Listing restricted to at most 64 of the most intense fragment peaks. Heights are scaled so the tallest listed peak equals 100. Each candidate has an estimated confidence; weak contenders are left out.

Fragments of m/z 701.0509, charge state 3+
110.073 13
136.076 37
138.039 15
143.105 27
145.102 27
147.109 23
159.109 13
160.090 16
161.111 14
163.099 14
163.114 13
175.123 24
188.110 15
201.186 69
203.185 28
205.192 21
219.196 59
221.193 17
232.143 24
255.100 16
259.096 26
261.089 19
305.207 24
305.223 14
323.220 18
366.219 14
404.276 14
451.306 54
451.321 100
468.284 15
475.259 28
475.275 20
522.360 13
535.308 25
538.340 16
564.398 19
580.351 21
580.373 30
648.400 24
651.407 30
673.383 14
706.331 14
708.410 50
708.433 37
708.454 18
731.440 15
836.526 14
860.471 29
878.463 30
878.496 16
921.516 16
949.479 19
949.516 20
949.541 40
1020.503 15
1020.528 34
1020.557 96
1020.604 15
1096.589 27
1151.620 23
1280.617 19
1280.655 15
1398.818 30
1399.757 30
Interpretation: (itraq8)-TEITEAAMELGAEK(itraq8)
ID confidence: confident
Formula: C76[13C]14H153N21[15N]2O31S; Theoretical neutral mass: 2100.1234 Da; Precursor error: +3.6 ppm; Precursor neutral mass: 2100.131 Da
Fragment assignments:
| m/z | ion |
|---|---|
| 451.321 | y_1 |
| 1020.557 | b_7 |
| 708.410 | y_4 |
| 651.407 | y_3 |
| 878.463 | b_5 |
| 860.471 | b_5-H2O |
| 535.308 | b_2 |
| 580.351 | y_2 |
| 949.516 | b_6 |
| 1280.617 | b_9 |
| 921.516 | a_6 |

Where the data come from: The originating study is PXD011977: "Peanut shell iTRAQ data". Source organism: Arachis hypogaea. Proteins were cut into peptides with trypsin. Acquisition instrument: TripleTOF 5600.